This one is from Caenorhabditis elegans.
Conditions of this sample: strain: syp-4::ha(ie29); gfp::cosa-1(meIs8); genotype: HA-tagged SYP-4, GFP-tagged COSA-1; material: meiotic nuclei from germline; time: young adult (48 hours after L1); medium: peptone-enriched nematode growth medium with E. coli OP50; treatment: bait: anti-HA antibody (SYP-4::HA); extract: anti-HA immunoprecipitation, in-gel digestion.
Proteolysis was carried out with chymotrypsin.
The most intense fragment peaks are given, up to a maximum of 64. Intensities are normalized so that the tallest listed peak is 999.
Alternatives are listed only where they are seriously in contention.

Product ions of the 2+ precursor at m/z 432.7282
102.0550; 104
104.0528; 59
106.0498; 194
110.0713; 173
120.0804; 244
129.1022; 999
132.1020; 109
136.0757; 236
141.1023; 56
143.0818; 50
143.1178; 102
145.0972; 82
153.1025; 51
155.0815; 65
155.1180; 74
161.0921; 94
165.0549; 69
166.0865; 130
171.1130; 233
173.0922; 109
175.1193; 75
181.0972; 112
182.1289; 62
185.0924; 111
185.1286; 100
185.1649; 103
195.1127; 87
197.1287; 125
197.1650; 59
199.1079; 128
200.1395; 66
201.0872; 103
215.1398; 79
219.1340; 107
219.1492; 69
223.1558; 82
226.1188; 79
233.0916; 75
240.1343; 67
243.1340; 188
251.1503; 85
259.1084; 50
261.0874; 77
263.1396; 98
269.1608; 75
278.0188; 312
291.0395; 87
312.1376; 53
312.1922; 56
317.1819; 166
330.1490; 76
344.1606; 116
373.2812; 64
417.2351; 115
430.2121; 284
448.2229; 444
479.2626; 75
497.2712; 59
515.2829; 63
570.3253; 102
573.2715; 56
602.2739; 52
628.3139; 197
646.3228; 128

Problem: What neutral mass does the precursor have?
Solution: 863.442 Da, from (m/z − 1.00728) × 2.

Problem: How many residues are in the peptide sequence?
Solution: It contains 8 residues.

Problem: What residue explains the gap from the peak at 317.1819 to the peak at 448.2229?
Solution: Measured gap 131.0410 versus residue mass 131.0405: a match to methionine (M).

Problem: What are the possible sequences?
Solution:
1. TSKMPTIS [0.98]

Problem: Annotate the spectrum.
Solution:
ion	m/z
imm M	104.0528
y1	106.0498
a2	161.0921
y2	219.1340
int MPT-H2O	312.1376
int PTI	312.1922
b3	317.1819
int MPT	330.1490
y4	417.2351
b4-H2O	430.2121
b4	448.2229
b6-H2O	628.3139
b6	646.3228